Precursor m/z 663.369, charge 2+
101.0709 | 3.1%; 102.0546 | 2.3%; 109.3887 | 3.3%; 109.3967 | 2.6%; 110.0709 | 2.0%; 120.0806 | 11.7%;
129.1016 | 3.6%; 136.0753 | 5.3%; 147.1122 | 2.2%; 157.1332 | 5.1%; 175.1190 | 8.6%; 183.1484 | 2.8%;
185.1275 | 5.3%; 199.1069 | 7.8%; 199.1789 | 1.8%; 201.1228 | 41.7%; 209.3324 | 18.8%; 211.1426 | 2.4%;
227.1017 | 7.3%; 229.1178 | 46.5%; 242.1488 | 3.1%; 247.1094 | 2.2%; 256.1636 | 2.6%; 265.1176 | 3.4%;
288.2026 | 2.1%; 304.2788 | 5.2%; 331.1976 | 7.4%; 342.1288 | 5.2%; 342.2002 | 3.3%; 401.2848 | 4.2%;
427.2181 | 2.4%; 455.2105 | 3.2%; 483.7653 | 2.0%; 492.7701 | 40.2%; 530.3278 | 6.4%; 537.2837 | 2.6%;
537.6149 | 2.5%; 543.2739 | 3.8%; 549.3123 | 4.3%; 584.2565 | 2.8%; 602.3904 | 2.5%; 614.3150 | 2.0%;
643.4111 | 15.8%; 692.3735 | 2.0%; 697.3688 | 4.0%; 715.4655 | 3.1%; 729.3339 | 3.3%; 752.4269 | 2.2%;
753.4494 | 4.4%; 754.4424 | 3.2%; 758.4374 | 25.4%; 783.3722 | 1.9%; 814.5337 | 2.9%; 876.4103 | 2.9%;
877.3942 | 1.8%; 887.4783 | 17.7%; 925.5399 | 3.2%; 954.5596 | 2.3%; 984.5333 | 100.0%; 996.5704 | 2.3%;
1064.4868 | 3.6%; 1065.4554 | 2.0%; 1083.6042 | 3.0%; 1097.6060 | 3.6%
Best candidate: DLLPEDLEILR (near certain)
PTMs: none
Elemental formula: C59H100N14O20
Calculated monoisotopic mass: 1324.7238 Da
Bonds covered: 9 of 10
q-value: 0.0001
Protein match: Adenylosuccinate lyase (TGGT1_263190, S7UXL4)
Residues: 456-466
Organism: Toxoplasma gondii
Marked peaks:
102.0546	imm. E
175.1190	y1
183.1484	int LP-CO
199.1069	int PE-CO
201.1228	a2
211.1426	int LP
227.1017	int PE
229.1178	b2
288.2026	y2
342.1288	int PED
342.2002	b3
401.2848	y3
455.2105	int LPED
483.7653	y8-H2O++
492.7701	y8++
530.3278	y4
549.3123	y9++
584.2565	int PEDLE
643.4111	y5
758.4374	y6
887.4783	y7
984.5333	y8
1097.6060	y9

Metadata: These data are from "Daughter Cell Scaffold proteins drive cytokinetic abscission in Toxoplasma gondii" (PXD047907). The sample was sourced from Toxoplasma gondii GT1. Recorded for this sample: material: tachyzoites. The protein sample was treated with trypsin for digestion. The data come from Q Exactive.